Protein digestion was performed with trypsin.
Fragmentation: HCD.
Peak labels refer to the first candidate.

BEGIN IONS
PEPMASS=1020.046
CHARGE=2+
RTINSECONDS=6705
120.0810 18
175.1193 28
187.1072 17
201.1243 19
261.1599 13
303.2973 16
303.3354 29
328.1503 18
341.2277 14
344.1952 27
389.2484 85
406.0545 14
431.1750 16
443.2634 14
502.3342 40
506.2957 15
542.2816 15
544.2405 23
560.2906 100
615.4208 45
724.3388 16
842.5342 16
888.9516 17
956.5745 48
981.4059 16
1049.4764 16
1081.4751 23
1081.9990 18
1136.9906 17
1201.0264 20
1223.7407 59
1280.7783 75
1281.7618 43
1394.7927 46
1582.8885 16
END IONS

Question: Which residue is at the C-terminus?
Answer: R (arginine).

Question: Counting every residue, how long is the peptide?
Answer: The peptide is 19 residues long.

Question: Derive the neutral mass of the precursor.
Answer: 2038.077 Da, found by subtracting 1.00728 from the m/z and multiplying the difference by 2.

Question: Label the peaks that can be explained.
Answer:
175.12 y1
201.12 a2
389.25 y3
502.33 y4
544.24 b5
615.42 y5
842.53 y7
956.57 y8
1223.74 y11
1280.78 y12
1394.79 y13
1582.89 y15

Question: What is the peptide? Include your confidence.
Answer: EVNNSTNGPGLNNILITLR - 99%

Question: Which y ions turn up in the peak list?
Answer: y1, y3, y4, y5, y7, y8, y11, y12, y13 and y15.

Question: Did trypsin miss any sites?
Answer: Zero.

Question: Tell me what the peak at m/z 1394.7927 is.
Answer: For m/z 1394.7927, the assignment is y13: the last 13 residues (NGPGLNNILITLR), charge 1+.

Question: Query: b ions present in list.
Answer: b5.